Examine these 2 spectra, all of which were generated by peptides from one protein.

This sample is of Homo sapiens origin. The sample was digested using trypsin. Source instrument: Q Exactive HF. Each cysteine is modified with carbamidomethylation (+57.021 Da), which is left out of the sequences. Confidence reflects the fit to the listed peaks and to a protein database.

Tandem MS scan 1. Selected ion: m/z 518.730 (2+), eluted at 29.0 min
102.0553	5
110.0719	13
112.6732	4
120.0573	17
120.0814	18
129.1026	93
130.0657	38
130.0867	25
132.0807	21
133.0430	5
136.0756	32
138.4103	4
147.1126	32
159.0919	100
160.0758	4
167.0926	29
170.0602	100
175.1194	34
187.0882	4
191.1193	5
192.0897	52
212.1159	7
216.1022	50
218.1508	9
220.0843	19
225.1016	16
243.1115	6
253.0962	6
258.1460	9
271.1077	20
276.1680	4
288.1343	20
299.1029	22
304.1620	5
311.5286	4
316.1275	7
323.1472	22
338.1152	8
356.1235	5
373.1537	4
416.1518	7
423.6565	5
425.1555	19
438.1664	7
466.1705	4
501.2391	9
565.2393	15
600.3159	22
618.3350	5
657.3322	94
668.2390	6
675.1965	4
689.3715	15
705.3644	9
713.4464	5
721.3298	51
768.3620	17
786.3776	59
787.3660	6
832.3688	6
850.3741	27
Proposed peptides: {"WEGVNM[+15.9949]ER": 0.99}
Matched peaks: imm(W) = 159.0919, y6-64 = 657.3322, y7-64 = 786.3776, y6 = 721.3298, y1 = 175.1194, y7 = 850.3741, a2 = 288.1343, y4 = 565.2393, y4-64 = 501.2391, b2 = 316.1275, y7-18 = 832.3688, imm(E) = 102.0553, y2 = 304.1620, b3 = 373.1537

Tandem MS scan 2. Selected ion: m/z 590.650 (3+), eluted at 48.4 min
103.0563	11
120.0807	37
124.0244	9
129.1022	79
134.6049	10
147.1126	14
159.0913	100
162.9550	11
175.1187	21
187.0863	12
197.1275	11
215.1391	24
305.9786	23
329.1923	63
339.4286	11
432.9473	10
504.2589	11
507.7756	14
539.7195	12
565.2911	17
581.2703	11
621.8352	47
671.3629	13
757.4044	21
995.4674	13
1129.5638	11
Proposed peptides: {"ELWVIDEKNWKPGR": 0.99}
Matched peaks: imm(W) = 159.0913, y3 = 329.1923, y10^2+ = 621.8352, a2 = 215.1391, y6 = 757.4044, y1 = 175.1187, y9^2+ = 565.2911, y8^2+ = 507.7756, y11^2+ = 671.3629, y9 = 1129.5638

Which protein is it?
Electron transfer flavoprotein-ubiquinone oxidoreductase, mitochondrial (ETFDH, Q16134).

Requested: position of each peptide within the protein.
WEGVNMER (57-64), ELWVIDEKNWKPGR (277-290).

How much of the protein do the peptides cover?
covered=22; length=617 residues; coverage=4%